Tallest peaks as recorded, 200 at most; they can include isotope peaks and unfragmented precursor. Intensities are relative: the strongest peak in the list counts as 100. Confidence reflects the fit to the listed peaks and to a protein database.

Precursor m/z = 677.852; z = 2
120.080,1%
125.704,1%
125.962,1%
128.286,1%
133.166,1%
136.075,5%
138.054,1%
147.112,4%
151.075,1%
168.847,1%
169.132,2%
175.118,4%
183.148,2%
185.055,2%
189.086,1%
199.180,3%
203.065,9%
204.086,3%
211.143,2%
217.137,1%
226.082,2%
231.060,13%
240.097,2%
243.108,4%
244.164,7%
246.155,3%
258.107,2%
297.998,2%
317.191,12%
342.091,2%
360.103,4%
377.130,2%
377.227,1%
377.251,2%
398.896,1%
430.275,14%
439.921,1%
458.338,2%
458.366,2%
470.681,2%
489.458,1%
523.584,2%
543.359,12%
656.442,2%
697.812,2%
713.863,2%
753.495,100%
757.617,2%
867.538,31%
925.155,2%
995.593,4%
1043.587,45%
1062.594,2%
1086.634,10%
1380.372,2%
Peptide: DDEQNPLLLAAR, probability 99%
Mods: none
Calculated monoisotopic mass: 1353.6888 Da
Explained intensity: 66%
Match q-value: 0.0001
Measured neutral mass: 1353.689 Da
Residues the ladder does not order: none
Ion assignments:
175.118,y1
183.148,internal PL-CO
203.065,a2
211.143,internal PL
231.060,b2
240.097,internal EQ-H2O
243.108,internal QN
246.155,y2
258.107,internal EQ
317.191,y3
342.091,b3-H2O
360.103,b3
377.251,y7 2+
430.275,y4
543.359,y5
656.442,y6
753.495,y7
867.538,y8
995.593,y9

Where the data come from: This sample is of Arabidopsis thaliana origin. Proteins were cut into peptides with trypsin. Instrument = Q Exactive. Fragment m/z values are singly charged equivalents where a charge could be assigned, and as recorded otherwise.